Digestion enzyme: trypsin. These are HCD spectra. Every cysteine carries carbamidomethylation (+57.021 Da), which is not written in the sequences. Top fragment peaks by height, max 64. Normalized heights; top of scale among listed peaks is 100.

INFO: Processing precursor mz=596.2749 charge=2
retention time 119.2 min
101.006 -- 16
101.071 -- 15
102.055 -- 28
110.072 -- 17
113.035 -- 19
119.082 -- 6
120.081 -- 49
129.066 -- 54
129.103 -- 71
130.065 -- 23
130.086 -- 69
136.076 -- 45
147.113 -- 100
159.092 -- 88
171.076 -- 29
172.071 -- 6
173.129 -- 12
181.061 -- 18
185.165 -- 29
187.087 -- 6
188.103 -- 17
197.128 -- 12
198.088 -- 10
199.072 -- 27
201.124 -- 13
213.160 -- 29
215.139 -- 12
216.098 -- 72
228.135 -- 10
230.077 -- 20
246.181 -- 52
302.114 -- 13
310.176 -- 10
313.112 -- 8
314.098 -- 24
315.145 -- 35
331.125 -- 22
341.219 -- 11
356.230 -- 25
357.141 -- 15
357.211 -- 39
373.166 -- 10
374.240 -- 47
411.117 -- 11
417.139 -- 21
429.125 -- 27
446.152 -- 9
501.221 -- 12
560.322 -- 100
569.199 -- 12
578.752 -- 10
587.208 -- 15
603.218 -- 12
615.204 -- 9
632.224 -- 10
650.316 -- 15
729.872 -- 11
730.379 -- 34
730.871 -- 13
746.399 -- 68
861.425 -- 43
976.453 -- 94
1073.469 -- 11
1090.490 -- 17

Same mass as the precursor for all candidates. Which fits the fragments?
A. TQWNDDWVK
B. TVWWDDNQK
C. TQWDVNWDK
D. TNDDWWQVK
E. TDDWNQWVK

(D)
Tally of matched b and y ions: 3 for A, 3 for B, 2 for C, 11 for D and 5 for E.

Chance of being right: 0.99
Fragment matches: 101.071 immonium Q, 129.103 y1-H2O+, 130.086 y1-NH3+, 147.113 y1+, 159.092 immonium W, 188.103 a2+, 198.088 b2-H2O+, 199.072 b2-NH3+, 216.098 b2+, 228.135 int(QV), 230.077 int(ND), 246.181 y2+, 302.114 int(DW), 313.112 b3-H2O+, 314.098 b3-NH3+, 315.145 int(WQ), 331.125 b3+, 356.230 y3-H2O+, 357.211 y3-NH3+, 373.166 int(WW), 374.240 y3+, 417.139 int(DDW), 429.125 b4-NH3+, 446.152 b4+, 501.221 int(WWQ), 560.322 y4+, 603.218 int(DDWW), 615.204 b5-NH3+, 746.399 y5+, 861.425 y6+, 976.453 y7+, 1073.469 y8-NH3+, 1090.490 y8+